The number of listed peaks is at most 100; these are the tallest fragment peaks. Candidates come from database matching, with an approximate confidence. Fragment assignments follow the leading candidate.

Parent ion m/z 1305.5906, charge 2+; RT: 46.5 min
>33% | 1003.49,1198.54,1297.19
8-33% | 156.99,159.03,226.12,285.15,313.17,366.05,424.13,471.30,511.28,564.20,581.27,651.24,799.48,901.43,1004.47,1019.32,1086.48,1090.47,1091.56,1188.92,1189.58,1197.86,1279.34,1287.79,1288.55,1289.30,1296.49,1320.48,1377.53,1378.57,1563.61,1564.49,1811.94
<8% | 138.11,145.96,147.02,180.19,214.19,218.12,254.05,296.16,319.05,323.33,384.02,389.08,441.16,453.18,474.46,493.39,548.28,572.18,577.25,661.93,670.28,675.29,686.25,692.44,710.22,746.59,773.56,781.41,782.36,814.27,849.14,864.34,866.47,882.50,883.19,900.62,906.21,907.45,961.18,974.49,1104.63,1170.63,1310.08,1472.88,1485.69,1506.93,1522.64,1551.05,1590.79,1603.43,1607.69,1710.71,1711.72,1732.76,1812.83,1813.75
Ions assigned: y1 +K 147.02 | y2 +A 218.12 | y5 +CQQ 577.25 | y10 1003.49 | y11 +S 1090.47 | y13 +TE 1320.48 | y14 +G 1377.53 | y16 +GE 1563.61 | y17 +F 1710.71 | y18 +T 1811.94 | y24++ 1198.54 | b3 +QSP 313.17 | b4 +Q 441.16 | b7 +SAS 686.25 | b8 +L 799.48 | b11 +TFG 1104.63 | b16 1607.69 | b3-NH3 296.16 | b4-NH3 424.13 | b5-NH3 511.28 | b6-H2O 581.27 | b8-H2O 781.41 | b8-NH3 782.36 | b9-H2O 882.50 | b11-H2O 1086.48 | b16-NH3 1590.79 | a3 285.15 | p-H2O++ 1296.49 | y10 isotope 1004.47 | y11 isotope 1091.56 | y14 isotope 1378.57 | y16 isotope 1564.49 | y17 isotope 1711.72 | y18 isotope 1812.83
Interpretation: QSPQSASLTFGEGTESPGGQSCQQAK
How sure: 0.99
Chemical formula: C106H168N32O43S | Monoisotopic mass: 2609.1664 Da | Bonds covered: 15 of 25 | Source protein: FERM, ARHGEF and pleckstrin domain-containing protein 1 (Farp1, F8VPU2) | Location: 388-413 | Taxon: Mus musculus | Residues the ladder does not order: Q1-S2, S5-S7, T14-E15, P17-S21, C22-Q24

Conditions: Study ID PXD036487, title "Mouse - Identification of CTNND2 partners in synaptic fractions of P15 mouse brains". The origin of the sample is Mus musculus. The sample: strain: Swiss; material: brain synaptic membrane fraction; time: postnatal day 15. The proteins had been digested by trypsin. Acquisition details: instrument Orbitrap Fusion, fragmentation HCD. The fragment scans are low resolution (about ±0.5 m/z).